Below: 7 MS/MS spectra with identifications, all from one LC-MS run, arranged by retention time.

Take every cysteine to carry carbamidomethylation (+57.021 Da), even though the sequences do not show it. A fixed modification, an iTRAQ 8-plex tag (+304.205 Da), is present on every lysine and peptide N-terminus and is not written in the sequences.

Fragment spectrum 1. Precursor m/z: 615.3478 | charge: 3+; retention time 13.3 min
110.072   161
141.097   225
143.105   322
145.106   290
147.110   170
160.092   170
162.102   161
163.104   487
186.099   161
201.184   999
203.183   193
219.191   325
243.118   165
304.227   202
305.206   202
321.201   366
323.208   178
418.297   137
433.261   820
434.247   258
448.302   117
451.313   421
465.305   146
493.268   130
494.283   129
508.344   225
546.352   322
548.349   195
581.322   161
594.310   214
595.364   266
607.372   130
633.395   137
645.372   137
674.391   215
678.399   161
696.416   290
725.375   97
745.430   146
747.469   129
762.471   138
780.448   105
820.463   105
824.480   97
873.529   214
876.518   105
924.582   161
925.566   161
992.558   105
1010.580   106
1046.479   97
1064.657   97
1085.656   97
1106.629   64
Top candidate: QIQAQFQTSGK
Reliability: 99%
PTMs: only the fixed ones
Formula: C67[13C]14H134N22[15N]2O24
Precursor mass error: -10.7 ppm
Share of listed intensity explained: 23%
Measured neutral mass: 1843.022 Da
Peaks accounted for:
| m/z | ion |
|---|---|
| 433.261 | b1 |
| 451.313 | y1 |
| 508.344 | y2 |
| 546.352 | b2 |
| 595.364 | y3 |
| 678.399 | y4-18 |
| 696.416 | y4 |
| 824.480 | y5 |

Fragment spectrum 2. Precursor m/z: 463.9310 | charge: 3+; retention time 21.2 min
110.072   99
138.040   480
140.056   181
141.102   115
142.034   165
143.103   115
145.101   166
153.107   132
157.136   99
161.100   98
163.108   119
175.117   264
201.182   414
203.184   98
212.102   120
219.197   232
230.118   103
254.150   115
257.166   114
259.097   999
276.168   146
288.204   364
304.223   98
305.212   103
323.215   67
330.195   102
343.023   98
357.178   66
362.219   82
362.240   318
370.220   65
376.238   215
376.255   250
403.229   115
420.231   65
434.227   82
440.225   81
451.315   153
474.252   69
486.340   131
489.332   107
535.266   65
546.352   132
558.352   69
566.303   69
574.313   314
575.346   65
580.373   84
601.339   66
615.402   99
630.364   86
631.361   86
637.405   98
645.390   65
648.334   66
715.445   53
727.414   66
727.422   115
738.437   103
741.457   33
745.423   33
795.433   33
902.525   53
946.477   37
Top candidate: ALSSPNLDIR
Reliability: 99%
PTMs: only the fixed ones
Formula: C53[13C]7H104N17[15N]O19
Precursor mass error: -15.7 ppm
Share of listed intensity explained: 17%
Measured neutral mass: 1388.771 Da
Peaks accounted for:
| m/z | ion |
|---|---|
| 175.117 | y1 |
| 288.204 | y2 |
| 305.212 | tag ion |
| 376.255 | b1 |
| 403.229 | y3 |
| 489.332 | b2 |
| 558.352 | b3-18 |
| 630.364 | y5 |
| 645.390 | b4-18 |
| 727.414 | y6 |

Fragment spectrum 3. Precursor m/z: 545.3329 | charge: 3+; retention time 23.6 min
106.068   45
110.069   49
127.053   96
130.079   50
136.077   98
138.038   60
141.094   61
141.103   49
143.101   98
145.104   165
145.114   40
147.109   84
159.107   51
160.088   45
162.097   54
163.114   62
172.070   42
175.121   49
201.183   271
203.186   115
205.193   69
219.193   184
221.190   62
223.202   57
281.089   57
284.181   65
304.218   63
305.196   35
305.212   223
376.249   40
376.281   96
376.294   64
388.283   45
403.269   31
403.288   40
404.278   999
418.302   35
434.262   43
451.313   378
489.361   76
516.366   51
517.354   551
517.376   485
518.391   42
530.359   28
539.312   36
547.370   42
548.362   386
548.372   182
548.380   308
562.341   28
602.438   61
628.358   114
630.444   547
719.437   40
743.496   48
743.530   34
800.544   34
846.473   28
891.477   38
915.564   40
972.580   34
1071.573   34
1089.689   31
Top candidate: VIILGDGNPK
Reliability: 99%
PTMs: only the fixed ones
Formula: C60[13C]14H128N18[15N]2O20
Precursor mass error: -15.6 ppm
Share of listed intensity explained: 45%
Measured neutral mass: 1632.977 Da
Peaks accounted for:
| m/z | ion |
|---|---|
| 305.212 | tag ion |
| 376.281 | a1 |
| 404.278 | b1 |
| 451.313 | y1 |
| 489.361 | a2 |
| 517.354 | b2 |
| 530.359 | y2-18 |
| 548.372 | y2 |
| 602.438 | a3 |
| 630.444 | b3 |
| 719.437 | y4 |
| 743.530 | b4 |
| 800.544 | b5 |
| 891.477 | y6 |
| 915.564 | b6 |
| 972.580 | b7 |

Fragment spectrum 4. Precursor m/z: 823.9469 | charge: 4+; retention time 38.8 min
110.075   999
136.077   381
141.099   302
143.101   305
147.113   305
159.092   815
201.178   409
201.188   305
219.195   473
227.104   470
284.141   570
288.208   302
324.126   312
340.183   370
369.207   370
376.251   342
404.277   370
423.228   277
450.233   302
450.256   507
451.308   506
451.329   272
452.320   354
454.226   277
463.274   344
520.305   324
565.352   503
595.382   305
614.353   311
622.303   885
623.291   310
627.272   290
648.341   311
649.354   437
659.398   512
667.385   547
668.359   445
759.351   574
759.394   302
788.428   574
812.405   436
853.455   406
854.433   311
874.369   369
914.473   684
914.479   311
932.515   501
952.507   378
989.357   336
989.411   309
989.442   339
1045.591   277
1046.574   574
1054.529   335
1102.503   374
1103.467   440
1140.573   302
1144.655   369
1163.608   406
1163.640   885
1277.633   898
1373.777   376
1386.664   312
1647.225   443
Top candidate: ASPVEGSLVTGAPSSLSVSVPEIGGDGSK
Reliability: 90%
PTMs: only the fixed ones
Formula: C128[13C]14H238N36[15N]2O50
Precursor mass error: -2.3 ppm
Share of listed intensity explained: 15%
Measured neutral mass: 3291.758 Da
Peaks accounted for:
| m/z | ion |
|---|---|
| 376.251 | b1 |
| 463.274 | b2 |
| 595.382 | y3 |
| 659.398 | b4 |
| 759.394 | y13-18^2 |
| 914.479 | b7-18 |
| 932.515 | b7 |
| 1045.591 | b8 |
| 1144.655 | b9 |
| 1163.608 | y9 |
| 1373.777 | b12 |

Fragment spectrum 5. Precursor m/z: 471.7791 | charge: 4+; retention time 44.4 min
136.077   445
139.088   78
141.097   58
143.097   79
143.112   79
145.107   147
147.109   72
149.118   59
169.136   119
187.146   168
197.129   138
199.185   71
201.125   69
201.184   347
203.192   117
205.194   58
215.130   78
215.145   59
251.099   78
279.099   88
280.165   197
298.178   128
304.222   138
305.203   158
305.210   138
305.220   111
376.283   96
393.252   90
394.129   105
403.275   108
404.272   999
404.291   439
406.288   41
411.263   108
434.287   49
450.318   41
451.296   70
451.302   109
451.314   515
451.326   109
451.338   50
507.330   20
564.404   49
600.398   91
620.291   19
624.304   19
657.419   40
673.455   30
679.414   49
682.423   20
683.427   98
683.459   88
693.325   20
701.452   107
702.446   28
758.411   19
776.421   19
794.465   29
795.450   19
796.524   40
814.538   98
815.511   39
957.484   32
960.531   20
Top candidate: VPVTLIYDDIK
Reliability: 99%
PTMs: only the fixed ones
Formula: C74[13C]14H146N18[15N]2O24
Precursor mass error: -18.9 ppm
Share of listed intensity explained: 29%
Measured neutral mass: 1883.087 Da
Peaks accounted for:
| m/z | ion |
|---|---|
| 136.077 | imm Y |
| 280.165 | int PVT-18 |
| 298.178 | int PVT |
| 376.283 | a1 |
| 411.263 | int PVTL |
| 434.287 | y1-17 |
| 451.314 | y1 |
| 564.404 | y2 |
| 600.398 | b3 |
| 673.455 | a4 |
| 683.427 | b4-18 |
| 701.452 | b4 |
| 794.465 | y4 |
| 796.524 | b5-18 |
| 814.538 | b5 |

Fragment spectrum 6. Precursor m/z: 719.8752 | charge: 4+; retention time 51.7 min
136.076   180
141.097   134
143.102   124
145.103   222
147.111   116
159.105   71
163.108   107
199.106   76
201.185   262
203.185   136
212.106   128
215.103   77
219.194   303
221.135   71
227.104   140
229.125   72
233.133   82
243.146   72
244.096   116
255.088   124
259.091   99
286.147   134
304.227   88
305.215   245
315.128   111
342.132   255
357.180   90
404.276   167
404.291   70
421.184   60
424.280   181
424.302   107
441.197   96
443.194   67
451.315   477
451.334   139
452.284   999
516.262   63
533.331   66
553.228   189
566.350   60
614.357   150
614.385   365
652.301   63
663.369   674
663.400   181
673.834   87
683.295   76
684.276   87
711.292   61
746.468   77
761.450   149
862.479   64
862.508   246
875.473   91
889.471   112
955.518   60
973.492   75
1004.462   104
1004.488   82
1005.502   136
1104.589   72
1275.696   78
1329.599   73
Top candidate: FPNPEDVNEAAIGDLQTFYK
Reliability: 90%
PTMs: only the fixed ones
Formula: C117[13C]14H198N30[15N]2O40
Precursor mass error: -4.7 ppm
Share of listed intensity explained: 47%
Measured neutral mass: 2875.472 Da
Peaks accounted for:
| m/z | ion |
|---|---|
| 136.076 | imm Y |
| 305.215 | tag ion |
| 315.128 | int NEA |
| 342.132 | int PED |
| 357.180 | int DLQ |
| 424.280 | a1 |
| 441.197 | int PEDV |
| 451.315 | y1 |
| 452.284 | b1 |
| 553.228 | int PNPED |
| 614.385 | y2 |
| 663.369 | b3 |
| 761.450 | y3 |
| 862.508 | y4 |
| 889.471 | b5 |
| 1004.488 | b6 |
| 1275.696 | y8 |

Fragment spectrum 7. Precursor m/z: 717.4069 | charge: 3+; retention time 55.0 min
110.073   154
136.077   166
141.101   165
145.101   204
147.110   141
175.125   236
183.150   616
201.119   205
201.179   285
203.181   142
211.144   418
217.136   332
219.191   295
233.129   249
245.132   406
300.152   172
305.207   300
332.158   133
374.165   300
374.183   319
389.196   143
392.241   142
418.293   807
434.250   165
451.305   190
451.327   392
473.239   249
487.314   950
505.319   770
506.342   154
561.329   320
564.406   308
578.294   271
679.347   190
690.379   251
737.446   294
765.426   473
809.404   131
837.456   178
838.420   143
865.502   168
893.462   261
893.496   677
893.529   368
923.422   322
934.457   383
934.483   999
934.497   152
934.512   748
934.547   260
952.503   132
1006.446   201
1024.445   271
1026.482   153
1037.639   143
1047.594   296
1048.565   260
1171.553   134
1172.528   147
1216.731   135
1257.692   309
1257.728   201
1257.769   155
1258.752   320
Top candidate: LSPYQPILPFEVLSSR
Reliability: 99%
PTMs: only the fixed ones
Formula: C94[13C]7H160N23[15N]O27
Precursor mass error: -4.7 ppm
Share of listed intensity explained: 29%
Measured neutral mass: 2149.199 Da
Peaks accounted for:
| m/z | ion |
|---|---|
| 136.077 | imm Y |
| 332.158 | y3-17 |
| 418.293 | b1 |
| 473.239 | int PFEV |
| 487.314 | b2-18 |
| 505.319 | b2 |
| 561.329 | y5 |
| 690.379 | y6 |
| 837.456 | y7 |
| 865.502 | a5 |
| 893.496 | b5 |
| 934.497 | y8 |
| 1047.594 | y9 |
| 1216.731 | b8 |
| 1257.728 | y11 |

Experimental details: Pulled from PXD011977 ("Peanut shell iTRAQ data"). Species: Arachis hypogaea. Conditions of this sample: run type: fraction series; material: shell; extract: high-pH reversed-phase peptide fraction; itraq channels: mixed treatment conditions. Enzyme: trypsin. Analysis was carried out on TripleTOF 5600.